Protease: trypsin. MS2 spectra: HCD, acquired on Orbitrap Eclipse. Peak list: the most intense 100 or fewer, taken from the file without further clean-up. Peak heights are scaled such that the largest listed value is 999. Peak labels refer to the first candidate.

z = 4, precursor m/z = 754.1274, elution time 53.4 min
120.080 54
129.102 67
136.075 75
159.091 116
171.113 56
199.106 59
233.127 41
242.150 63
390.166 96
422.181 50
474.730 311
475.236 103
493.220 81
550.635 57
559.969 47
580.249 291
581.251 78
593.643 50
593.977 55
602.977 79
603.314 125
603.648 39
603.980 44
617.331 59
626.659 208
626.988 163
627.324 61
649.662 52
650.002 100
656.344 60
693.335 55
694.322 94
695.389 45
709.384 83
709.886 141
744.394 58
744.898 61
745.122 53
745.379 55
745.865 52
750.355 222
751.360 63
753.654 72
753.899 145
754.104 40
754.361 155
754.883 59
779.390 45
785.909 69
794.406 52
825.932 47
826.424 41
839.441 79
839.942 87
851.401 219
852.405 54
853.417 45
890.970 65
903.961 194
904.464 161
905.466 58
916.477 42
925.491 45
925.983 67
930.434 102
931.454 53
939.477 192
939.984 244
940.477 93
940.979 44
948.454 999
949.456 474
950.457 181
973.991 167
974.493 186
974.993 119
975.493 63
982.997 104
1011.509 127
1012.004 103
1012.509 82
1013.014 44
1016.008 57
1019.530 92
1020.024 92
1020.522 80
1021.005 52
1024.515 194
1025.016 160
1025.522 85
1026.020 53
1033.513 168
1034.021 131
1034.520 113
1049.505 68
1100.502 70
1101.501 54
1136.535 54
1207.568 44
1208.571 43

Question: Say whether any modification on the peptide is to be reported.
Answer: Yes. To be listed: carbamidomethylation on C25.

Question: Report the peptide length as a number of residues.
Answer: The peptide has 26 residues.

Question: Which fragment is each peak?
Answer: 422.181 y3+ +SC[Carbamidomethyl]R; 493.220 y4+ +A; 580.249 y5+ +S; 693.335 y6+ +I; 750.355 y7+ +G; 851.401 y8+ +T; 948.454 y9+ +P; 474.730 y9++; 1049.505 y10+ +T; 1136.535 y11+ +S; 1207.568 y12+ +A; 656.344 b5+; 709.384 b11++; 839.441 b13++ +PY; 559.969 b13+++; 903.961 b14++ +E; 602.977 b14+++; 939.477 b15++ +A; 626.659 b15+++; 982.997 b16++ +S; 1033.513 b17++ +T; 930.434 y9-H2O+; 120.080 b2-NH3++; 973.991 b16-H2O++; 1024.515 b17-H2O++; 171.113 internal GI; 199.106 internal TP; 390.166 internal PYE; 136.075 immonium Y; 475.236 y9++ iso1; 581.251 y5+ iso1; 603.314 b14+++ iso1; 603.648 b14+++ iso2; 603.980 b14+++ iso3; 626.988 b15+++ iso1; 627.324 b15+++ iso2; 709.886 b11++ iso1; 751.360 y7+ iso1; 839.942 b13++ iso1; 852.405 y8+ iso1; 904.464 b14++ iso1; 939.984 b15++ iso1; 940.477 b15++ iso2; 940.979 b15++ iso3; 949.456 y9+ iso1; 950.457 y9+ iso2; 974.493 b16-H2O++ iso1; 974.993 b16-H2O++ iso2; 975.493 b16-H2O++ iso3; 1025.016 b17-H2O++ iso1; 1025.522 b17-H2O++ iso2; 1026.020 b17-H2O++ iso3; 1034.021 b17++ iso1; 1034.520 b17++ iso2; 1208.571 y12+ iso1

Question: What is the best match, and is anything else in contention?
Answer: RVERDILKEMFPYEASTPTGISASC[Carbamidomethyl]R [confident]

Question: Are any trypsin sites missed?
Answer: 3; cleavage was missed after R1, R4 and K8.

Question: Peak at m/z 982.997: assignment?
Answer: At m/z 982.997 the ion is b16++, which denotes the first 16 residues (RVERDILKEMFPYEAS), charge 2+.

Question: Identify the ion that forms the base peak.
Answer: The ion y9+ gives the peak at m/z 948.454; it corresponds to the last 9 residues (PTGISASCR), charge 1+.

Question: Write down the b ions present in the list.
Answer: b5, b11, b13, b14, b15, b16 and b17.